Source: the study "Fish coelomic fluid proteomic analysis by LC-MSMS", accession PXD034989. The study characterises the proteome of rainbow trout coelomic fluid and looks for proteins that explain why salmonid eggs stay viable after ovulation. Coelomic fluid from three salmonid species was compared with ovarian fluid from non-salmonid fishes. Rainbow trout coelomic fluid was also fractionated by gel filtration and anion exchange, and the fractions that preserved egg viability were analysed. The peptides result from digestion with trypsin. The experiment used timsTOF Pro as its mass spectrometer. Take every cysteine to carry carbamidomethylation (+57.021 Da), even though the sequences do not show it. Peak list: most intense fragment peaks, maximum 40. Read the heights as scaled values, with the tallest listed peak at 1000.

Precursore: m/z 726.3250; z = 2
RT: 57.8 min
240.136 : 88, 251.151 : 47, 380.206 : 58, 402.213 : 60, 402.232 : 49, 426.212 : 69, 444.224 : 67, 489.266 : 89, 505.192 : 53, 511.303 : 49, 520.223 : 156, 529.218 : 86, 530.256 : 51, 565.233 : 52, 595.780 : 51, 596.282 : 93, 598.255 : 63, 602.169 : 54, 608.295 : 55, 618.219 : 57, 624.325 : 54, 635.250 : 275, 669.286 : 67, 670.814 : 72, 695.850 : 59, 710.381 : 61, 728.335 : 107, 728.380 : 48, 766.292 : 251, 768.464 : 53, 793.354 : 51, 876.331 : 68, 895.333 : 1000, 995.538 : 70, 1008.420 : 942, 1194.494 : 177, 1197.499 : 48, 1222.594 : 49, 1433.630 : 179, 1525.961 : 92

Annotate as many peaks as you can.
520.223: y4, 635.250: y5 +D, 766.292: y6 +M, 895.333: y7 +E, 1008.420: y8 +I, 1194.494: y9 +W, 444.224: b4, 618.219: y5-NH3, 240.136: b3-H2O, 426.212: b4-H2O, 530.256: int. TWIE

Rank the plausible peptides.
- GVTWIEMDDEEK	firm, 99%

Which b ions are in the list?
b4.

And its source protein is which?
Zona pellucida sperm-binding protein 3 (zp3d.2, A0A8C9Y464, Sander lucioperca), residues 466 to 477.

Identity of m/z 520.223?
The annotation at m/z 520.223 is y4, which stands for the last 4 residues (DEEK), charge 1+.